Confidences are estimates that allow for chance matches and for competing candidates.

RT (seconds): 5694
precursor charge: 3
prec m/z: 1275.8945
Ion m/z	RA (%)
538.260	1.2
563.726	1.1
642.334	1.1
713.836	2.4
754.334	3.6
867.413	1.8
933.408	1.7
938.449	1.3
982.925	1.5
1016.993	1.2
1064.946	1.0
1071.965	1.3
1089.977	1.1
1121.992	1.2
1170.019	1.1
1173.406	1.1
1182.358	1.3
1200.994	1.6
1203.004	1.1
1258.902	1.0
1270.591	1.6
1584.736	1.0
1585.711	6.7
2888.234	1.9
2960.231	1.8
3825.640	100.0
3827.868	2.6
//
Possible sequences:
1) GDVC(cam)KDDFDQDNILDIYDVC(cam)PENFAISETDFR [60%]
2) none of these [40%]
Neutral mass: 3824.662 Da
Annotated peaks:
mz,ion
538.260,y4
754.334,y6
867.413,y7
938.449,y8
1585.711,y13
1200.994,b20²⁺
2888.234,b24
3825.640,precursor

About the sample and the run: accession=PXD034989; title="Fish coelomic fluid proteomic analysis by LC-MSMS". The digesting enzyme was trypsin. Mass spectrometer used: timsTOF Pro.